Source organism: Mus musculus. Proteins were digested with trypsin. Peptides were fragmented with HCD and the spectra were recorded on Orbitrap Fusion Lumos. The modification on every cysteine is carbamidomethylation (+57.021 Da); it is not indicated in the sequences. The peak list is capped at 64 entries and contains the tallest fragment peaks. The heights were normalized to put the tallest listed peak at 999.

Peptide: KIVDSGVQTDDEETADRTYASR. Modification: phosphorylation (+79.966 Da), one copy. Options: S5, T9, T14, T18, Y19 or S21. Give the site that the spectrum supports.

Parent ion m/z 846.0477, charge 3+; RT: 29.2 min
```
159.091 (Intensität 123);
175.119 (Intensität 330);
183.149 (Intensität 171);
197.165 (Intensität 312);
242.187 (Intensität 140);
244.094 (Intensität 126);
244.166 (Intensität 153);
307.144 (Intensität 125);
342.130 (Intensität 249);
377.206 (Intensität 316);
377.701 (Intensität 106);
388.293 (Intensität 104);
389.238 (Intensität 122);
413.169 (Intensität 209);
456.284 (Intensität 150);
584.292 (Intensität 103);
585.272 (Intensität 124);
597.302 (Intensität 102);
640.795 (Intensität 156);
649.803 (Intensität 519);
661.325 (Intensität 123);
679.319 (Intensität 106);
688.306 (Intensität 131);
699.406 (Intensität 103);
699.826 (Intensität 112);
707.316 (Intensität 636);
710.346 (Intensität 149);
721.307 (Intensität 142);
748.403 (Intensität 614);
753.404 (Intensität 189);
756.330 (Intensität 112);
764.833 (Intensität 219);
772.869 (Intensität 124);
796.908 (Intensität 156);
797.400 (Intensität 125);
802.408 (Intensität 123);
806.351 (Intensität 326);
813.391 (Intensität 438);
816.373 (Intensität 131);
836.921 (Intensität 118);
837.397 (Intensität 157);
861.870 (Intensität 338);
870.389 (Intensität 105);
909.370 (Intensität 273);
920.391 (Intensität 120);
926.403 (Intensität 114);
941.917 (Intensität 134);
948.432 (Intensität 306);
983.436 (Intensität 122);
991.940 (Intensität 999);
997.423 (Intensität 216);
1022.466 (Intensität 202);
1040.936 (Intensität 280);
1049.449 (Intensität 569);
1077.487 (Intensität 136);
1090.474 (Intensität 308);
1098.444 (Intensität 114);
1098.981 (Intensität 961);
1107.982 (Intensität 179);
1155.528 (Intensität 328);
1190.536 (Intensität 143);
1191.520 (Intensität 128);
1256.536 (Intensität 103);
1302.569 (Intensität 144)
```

The ions b7 at 699.406 and y17++ at 997.423 fit T9 and not S5. y11++ at 649.803, y12++ at 707.316 and y13++ at 764.833 will fit T9 but will not fit T14. y6++ at 377.206, y11++ at 649.803 and y12++ at 707.316: consistent with T9, not with T18. Position of the modification: T9. Written out: KIVDSGVQT[+79.9663]DDEETADRTYASR.

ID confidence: 99%
Peaks accounted for: 175.12 [y1]; 242.19 [b2]; 377.21 [y6++]; 456.28 [b4]; 597.30 [y5]; 640.80 [y11-H2O++]; 649.80 [y11++]; 699.41 [b7]; 699.83 [b13-H3PO4++]; 707.32 [y12++]; 753.40 [y6]; 756.33 [y13-NH3++]; 764.83 [y13++]; 806.35 [y14-H3PO4++]; 813.39 [p-H3PO4+++]; 870.39 [y15-H3PO4++]; 948.43 [y17-H3PO4++]; 991.94 [y18-H3PO4++]; 997.42 [y17++]; 1040.94 [y18++]; 1049.45 [y19-H3PO4++]; 1098.44 [y19++]; 1098.98 [y20-H3PO4++]; 1155.53 [y21-H3PO4++]